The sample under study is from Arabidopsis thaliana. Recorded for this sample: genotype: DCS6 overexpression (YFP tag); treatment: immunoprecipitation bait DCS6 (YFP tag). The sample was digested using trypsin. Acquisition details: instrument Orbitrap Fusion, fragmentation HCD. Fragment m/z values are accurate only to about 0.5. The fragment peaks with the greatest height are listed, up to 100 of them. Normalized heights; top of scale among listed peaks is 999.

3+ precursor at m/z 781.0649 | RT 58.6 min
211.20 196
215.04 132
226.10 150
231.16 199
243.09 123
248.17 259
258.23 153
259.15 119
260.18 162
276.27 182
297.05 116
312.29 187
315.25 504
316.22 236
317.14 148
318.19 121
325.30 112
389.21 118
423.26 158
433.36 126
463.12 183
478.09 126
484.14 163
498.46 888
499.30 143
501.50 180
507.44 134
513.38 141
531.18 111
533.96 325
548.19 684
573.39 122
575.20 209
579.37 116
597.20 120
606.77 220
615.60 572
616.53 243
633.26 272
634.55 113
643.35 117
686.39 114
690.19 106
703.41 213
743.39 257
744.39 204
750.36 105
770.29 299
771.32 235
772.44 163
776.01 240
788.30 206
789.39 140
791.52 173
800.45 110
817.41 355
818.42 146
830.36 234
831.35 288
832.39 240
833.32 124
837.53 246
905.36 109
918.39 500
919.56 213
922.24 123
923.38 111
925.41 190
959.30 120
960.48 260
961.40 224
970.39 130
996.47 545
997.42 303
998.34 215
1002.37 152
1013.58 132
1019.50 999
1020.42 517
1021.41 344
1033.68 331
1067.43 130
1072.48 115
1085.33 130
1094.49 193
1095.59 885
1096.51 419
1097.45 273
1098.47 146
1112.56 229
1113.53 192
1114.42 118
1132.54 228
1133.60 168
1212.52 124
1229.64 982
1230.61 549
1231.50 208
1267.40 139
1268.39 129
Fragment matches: 260.18 y2; 389.21 y3; 575.20 y5; 703.41 y6; 817.41 y7; 918.39 y8; 1019.50 y9; 1132.54 y10; 1229.64 y11; 615.60 y11^2+; 1033.68 y19^2+; 276.27 b2; 423.26 b3; 788.30 b6; 1013.58 b9; 507.44 b9^2+; 1112.56 b10; 633.26 b5-18; 925.41 b8-17; 996.47 b9-17; 248.17 a2; 818.42 y7 isotope; 919.56 y8 isotope; 997.42 b9-17 isotope; 1020.42 y9 isotope; 1113.53 b10 isotope; 1133.60 y10 isotope; 1230.61 y11 isotope
Peptide: QFFIDHPGAVPITTNQGEELK (99%)
Modified residues: none | Theoretical neutral mass: 2340.1750 Da | Mass error: -0.9 ppm | Backbone bonds with an ion: 13 of 20 | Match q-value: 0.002